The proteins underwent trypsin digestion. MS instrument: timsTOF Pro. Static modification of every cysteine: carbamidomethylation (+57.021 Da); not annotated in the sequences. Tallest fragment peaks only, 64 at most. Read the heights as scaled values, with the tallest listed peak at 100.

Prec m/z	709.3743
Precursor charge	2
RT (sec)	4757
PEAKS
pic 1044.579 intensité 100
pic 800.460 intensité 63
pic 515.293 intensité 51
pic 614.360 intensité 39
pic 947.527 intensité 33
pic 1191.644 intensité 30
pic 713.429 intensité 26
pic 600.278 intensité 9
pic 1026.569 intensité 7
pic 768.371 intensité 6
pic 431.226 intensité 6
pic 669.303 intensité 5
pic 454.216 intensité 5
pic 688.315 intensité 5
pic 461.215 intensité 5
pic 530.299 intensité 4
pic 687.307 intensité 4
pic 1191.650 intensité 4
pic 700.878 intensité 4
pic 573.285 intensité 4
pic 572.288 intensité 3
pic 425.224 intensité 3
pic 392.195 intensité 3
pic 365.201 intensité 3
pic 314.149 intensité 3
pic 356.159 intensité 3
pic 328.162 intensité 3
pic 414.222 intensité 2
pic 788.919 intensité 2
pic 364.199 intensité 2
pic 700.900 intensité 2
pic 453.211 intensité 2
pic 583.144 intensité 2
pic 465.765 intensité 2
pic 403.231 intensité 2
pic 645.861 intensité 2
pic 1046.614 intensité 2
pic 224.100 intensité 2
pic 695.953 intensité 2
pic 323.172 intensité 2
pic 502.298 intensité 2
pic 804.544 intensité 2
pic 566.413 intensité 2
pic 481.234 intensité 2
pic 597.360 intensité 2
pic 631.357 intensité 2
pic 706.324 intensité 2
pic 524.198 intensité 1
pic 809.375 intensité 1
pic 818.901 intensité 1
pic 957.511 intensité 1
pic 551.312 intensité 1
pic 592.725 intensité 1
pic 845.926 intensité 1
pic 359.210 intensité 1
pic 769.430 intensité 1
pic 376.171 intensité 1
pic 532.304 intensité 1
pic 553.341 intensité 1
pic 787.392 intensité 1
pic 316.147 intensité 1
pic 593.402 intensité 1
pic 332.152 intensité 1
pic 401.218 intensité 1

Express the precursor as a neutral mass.
1416.734 Da, obtained as 2 × (m/z − 1.00728).

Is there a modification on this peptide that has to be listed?
No reportable modification.

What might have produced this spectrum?
EPFPFSVVPGVSR (confident)

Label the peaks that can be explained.
515.293 is y5, 614.360 is y6, 713.429 is y7, 800.460 is y8, 947.527 is y9, 1044.579 is y10, 1191.650 is y11, 401.218 is y4-NH3, 1026.569 is y10-H2O, 356.159 is b3-H2O, 453.211 is b4-H2O, 600.278 is b5-H2O, 687.307 is b6-H2O, 392.195 is int(FPF), 431.226 is int(PFSV), 530.299 is int(PFSVV)

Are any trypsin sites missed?
It has none.

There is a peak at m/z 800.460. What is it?
Peak at m/z 800.460, assigned y8: the last 8 residues (SVVPGVSR), charge 1+.

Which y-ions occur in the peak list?
y5, y6, y7, y8, y9, y10 and y11.

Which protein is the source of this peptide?
Alpha-2-macroglobulin-like protein 1 (LOC113048789, A0A6P6K2X9, Carassius auratus), residues 268 to 280; number of other genes with the same peptide: 2.